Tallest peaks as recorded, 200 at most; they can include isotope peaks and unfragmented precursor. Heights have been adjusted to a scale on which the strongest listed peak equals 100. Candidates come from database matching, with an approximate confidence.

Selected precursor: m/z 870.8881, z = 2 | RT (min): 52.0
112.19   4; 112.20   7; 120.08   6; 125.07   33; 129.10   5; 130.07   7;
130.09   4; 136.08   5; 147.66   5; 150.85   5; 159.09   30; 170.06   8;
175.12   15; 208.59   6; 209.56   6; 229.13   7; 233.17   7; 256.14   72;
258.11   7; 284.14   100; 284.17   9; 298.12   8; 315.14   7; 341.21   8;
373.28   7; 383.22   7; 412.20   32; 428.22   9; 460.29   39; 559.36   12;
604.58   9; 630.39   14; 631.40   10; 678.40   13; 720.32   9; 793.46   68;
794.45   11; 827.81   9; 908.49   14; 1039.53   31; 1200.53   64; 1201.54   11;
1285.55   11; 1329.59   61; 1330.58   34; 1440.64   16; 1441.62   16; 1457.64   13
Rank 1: PWQ[Deamidated]EC[Carbamidomethyl]MDYAVTLAR - 95%
Modified residues: deamidation on Q3 and carbamidomethylation on C5
Precursor error: -1.8 ppm
Protein: Inositol monophosphatase 1 (IMPA1, P29218)
Residues: 4-17
Precursor neutral mass: 1739.762 Da
Residues whose order the peaks leave open: P1-W2, Q3-C5, T11-A13
Labelled peaks: imm. Y 136.08 | imm. W 159.09 | y1+ 175.12 | y2-NH3+ 229.13 | a2+ 256.14 | b2+ 284.14 | y4+ 460.29 | y5+ 559.36 | y6+ 630.39 | y6+ isotope 631.40 | y12-H2O++ 720.32 | y7+ 793.46 | y7+ isotope 794.45 | y8+ 908.49 | y9+ 1039.53 | y12+ 1457.64

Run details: Taxon: Homo sapiens. These are HCD spectra.